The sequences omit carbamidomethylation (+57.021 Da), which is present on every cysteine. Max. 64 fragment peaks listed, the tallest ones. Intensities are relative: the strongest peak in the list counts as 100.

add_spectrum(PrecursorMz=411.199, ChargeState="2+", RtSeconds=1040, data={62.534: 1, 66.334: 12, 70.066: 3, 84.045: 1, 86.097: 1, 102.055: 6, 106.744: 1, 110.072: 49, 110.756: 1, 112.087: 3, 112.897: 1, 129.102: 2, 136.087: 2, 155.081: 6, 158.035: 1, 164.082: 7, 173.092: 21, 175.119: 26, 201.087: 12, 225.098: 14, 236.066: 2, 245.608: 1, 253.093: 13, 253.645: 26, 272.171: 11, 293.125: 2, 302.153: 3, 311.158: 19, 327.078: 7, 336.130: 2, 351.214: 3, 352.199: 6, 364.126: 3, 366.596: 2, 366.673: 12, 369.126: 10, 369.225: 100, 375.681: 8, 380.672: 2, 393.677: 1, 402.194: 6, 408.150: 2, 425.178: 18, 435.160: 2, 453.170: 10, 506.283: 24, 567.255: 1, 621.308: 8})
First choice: AEDHPPR
Confidence: 0.99
Molecular formula: C34H52N12O12; Calculated monoisotopic mass: 820.3828 Da; Matched intensity: 85%; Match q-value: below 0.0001; Observed mass: 820.383 Da
Fragment ions: 369.225 y3; 110.072 imm H; 253.645 y4(2+); 175.119 y1; 506.283 y4; 173.092 a2; 311.158 y5(2+); 425.178 a4; 225.098 DH-28 internal; 253.093 DH internal; 366.673 y6-18(2+); 201.087 b2; 272.171 y2; 453.170 b4; 621.308 y5; 375.681 y6(2+); 102.055 imm E; 402.194 precursor-18(2+); 352.199 y3-17; 351.214 y3-18; 70.066 imm P; 302.153 y5-18(2+); 112.087 imm R-17; 435.160 b4-18; 84.045 imm E-18

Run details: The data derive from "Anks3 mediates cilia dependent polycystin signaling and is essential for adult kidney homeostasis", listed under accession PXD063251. The origin of the sample is Mus musculus. Sample conditions: strain: Pkd1 flox/flox; Pax8rtTA; TetOCre; material: primary kidney cell culture; extract: anti-Anks3 immunoprecipitate, 75 kDa gel band. The digesting enzyme was trypsin. Tandem mass spectra were obtained on Q Exactive Plus.